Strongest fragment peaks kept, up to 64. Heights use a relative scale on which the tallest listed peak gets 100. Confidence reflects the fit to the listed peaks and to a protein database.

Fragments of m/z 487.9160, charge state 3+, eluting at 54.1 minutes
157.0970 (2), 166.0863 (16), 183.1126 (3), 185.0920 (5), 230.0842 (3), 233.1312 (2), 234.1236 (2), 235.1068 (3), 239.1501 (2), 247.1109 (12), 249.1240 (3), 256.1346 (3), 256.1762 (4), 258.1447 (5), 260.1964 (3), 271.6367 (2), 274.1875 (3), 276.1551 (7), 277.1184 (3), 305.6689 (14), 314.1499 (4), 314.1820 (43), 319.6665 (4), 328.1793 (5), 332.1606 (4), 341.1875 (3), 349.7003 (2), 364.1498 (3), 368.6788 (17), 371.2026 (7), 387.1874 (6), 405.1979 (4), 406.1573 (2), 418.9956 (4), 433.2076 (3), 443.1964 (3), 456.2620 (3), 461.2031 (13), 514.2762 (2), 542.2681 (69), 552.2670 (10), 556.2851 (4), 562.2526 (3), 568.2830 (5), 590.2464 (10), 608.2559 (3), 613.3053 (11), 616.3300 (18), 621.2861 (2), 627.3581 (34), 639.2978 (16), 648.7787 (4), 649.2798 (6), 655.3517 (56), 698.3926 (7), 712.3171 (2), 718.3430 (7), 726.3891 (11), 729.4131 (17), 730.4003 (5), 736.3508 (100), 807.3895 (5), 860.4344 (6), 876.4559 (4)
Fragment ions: 276.1551 [y2 +EK], 405.1979 [y3 +E], 552.2670 [y4 +F], 639.2978 [y5 +S], 736.3508 [y6 +P], 368.6788 [y6^2], 807.3895 [y7 +A], 256.1762 [b2 +VR], 371.2026 [b3 +N[+0.9840]], 542.2681 [b5 +GN], 271.6367 [b5^2], 655.3517 [b6 +I], 328.1793 [b6^2], 726.3891 [b7 +A], 258.1447 [y2-H2O], 387.1874 [y3-H2O], 621.2861 [y5-H2O], 718.3430 [y6-H2O], 239.1501 [b2-NH3], 319.6665 [b6-NH3^2], 514.2762 [a5], 627.3581 [a6], 698.3926 [a7], 157.0970 [int PS-CO], 185.0920 [int PS], 235.1068 [int SF], 249.1240 [int FE-CO], 277.1184 [int FE], 314.1499 [int PSF-H2O], 332.1606 [int PSF], 364.1498 [int SFE], 406.1573 [int FEE], 443.1964 [int RN[+0.9840]GN], 461.2031 [int PSFE], 590.2464 [int PSFEE]
First choice: VRN[+0.9840]GNIAPSFEEK
Certainty: 0.95
Not ruled out: VRNGN[+0.9840]IAPSFEEK - 0.05
The site of the modification is ambiguous.
PTMs: deamidation on N3 | Elemental formula: C63H100N18O22 | Theoretical neutral mass: 1460.7260 Da | Explained intensity: 68% | Bond coverage: 9 of 12 | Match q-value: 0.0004 | From protein: Sulfide-quinone reductase (sqr, O67931) | Residues: 393-405 | Species: Aquifex aeolicus | Neutral mass: 1460.726 Da

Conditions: Sample source (organism): Aquifex aeolicus. Conditions of this sample: strain: VF5; material: cells; medium: SME mineral medium with thiosulfate under H2/CO2; time: late exponential phase; extract: total protein extract (5% SDS), S-Trap digestion. Proteins were cut into peptides with trypsin. Instrument: Q Exactive, HCD.